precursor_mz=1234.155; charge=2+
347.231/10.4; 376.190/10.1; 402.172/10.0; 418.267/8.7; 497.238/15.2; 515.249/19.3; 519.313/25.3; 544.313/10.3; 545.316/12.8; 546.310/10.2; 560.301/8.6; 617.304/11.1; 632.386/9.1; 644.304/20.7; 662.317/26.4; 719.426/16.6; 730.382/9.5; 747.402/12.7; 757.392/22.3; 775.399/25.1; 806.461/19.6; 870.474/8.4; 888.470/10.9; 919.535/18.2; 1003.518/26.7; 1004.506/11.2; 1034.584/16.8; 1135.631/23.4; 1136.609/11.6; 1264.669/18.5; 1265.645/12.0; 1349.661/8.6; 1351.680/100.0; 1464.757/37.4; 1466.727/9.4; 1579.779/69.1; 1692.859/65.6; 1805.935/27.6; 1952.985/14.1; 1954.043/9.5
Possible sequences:
1) LGSAADFLLDISETDLSSLTASIK 0.99
Modifications: none
Chemical formula: C108H179N25O40
Intensity explained: 77%
Source protein: Filamin-B (FLNB, O75369)
Neutral mass: 2466.295 Da
Order taken from the database: L1-D6, S22-K24
Ions assigned:
347.231/10.4 <y3>; 376.190/10.1 <n/a>; 402.172/10.0 <n/a>; 418.267/8.7 <y4>; 497.238/15.2 <b6-18>; 515.249/19.3 <b6>; 519.313/25.3 <y5>; 544.313/10.3 <n/a>; 545.316/12.8 <n/a>; 546.310/10.2 <n/a>; 560.301/8.6 <n/a>; 617.304/11.1 <n/a>; 632.386/9.1 <y6>; 644.304/20.7 <b7-18>; 662.317/26.4 <b7>; 719.426/16.6 <y7>; 730.382/9.5 <n/a>; 747.402/12.7 <a8>; 757.392/22.3 <b8-18>; 775.399/25.1 <b8>; 806.461/19.6 <y8>; 870.474/8.4 <b9-18>; 888.470/10.9 <b9>; 919.535/18.2 <y9>; 1003.518/26.7 <b10>; 1004.506/11.2 <n/a>; 1034.584/16.8 <y10>; 1135.631/23.4 <y11>; 1136.609/11.6 <n/a>; 1264.669/18.5 <y12>; 1265.645/12.0 <n/a>; 1349.661/8.6 <n/a>; 1351.680/100.0 <y13>; 1464.757/37.4 <y14>; 1466.727/9.4 <n/a>; 1579.779/69.1 <y15>; 1692.859/65.6 <y16>; 1805.935/27.6 <n/a>; 1952.985/14.1 <n/a>; 1954.043/9.5 <n/a>

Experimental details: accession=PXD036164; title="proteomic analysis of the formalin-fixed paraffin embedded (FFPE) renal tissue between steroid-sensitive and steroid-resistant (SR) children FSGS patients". The sample was obtained from Homo sapiens. The sample: material: kidney biopsy, formalin-fixed paraffin-embedded; clinical group: focal segmental glomerulosclerosis (children). Proteolysis: trypsin. Setup: Q Exactive HF, HCD.